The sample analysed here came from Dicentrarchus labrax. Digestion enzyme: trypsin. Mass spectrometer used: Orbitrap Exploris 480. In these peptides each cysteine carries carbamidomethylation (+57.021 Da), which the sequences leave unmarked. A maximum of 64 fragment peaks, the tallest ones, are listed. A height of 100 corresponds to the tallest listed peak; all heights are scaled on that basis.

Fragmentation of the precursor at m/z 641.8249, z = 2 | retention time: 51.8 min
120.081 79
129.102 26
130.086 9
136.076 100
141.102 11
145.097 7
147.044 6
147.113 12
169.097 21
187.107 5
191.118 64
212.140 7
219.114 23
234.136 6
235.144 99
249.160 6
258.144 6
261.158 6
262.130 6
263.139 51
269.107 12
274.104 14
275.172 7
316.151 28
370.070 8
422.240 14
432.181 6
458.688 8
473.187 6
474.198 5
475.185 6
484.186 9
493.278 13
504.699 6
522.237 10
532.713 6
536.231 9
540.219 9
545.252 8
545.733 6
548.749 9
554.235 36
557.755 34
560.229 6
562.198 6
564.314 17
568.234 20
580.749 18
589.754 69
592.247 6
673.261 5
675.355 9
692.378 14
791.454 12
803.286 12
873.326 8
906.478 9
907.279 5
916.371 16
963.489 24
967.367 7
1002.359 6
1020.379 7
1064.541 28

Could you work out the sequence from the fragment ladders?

The precursor, m/z 641.8249 with charge state 2+, has neutral mass 1281.635 Da.

y ladder (C-terminus first), start = water + proton (19.018):
y1 147.113: +128.095 = K
y2 275.172: +128.059 = Q
y3 422.240: +147.068 = F
y4 493.278: +71.038 = A
y5 564.314: +71.036 = A
y6 692.378: +128.064 = Q
y7 791.454: +99.076 = V
y8 906.478: +115.024 = D
y9 963.489: +57.011 = G
y10 1064.541: +101.052 = T
Gap from the last y ion to MH+: 218.10 = a gap consistent with A + F

These singly charged ions give only part of the sequence: [gap 218.10]TGDVQAAFQK.

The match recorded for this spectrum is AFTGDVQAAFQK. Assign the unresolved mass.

AF weighs 218.106, for the gap of 218.10.
The peptide's calculated mass is 1281.635 Da.

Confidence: 99%
Fragment matches:
147.113: y1 +K
275.172: y2 +Q
422.240: y3 +F
493.278: y4 +A
564.314: y5 +A
692.378: y6 +Q
791.454: y7 +V
906.478: y8 +D
963.489: y9 +G
1064.541: y10 +T
219.114: b2 +AF
129.102: y1-18
130.086: y1-17
258.144: y2-17
675.355: y6-17
474.198: b5-18
191.118: a2
274.104: internal TGD
120.081: imm. F